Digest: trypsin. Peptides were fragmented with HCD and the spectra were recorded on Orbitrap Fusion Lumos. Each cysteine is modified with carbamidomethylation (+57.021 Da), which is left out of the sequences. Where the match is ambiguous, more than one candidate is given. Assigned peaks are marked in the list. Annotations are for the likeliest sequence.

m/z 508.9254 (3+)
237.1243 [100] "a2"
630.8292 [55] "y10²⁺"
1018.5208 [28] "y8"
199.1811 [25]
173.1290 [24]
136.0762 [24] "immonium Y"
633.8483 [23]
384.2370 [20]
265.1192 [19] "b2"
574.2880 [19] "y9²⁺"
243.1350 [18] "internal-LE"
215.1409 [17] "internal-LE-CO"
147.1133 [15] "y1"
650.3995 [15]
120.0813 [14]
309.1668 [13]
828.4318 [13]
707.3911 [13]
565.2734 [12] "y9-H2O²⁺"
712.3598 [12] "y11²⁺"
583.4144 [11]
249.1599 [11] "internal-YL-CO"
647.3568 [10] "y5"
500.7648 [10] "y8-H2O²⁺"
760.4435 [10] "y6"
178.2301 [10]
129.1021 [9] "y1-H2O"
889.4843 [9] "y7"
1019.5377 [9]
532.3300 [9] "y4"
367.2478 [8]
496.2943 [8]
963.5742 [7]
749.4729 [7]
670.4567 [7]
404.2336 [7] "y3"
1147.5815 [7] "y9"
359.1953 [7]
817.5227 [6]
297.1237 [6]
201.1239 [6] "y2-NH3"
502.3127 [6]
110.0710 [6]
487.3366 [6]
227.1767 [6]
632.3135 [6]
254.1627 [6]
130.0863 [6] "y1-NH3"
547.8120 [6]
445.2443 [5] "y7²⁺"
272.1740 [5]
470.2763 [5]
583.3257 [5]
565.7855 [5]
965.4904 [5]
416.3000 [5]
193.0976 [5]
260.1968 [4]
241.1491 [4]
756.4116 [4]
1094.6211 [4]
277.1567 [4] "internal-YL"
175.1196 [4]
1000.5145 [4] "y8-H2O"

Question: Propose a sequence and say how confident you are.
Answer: TYLEEELDKWAK
Assignment confidence: very strong, 99%

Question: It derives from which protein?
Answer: Kynureninase (Kynu, Q9CXF0), residues 85 to 96.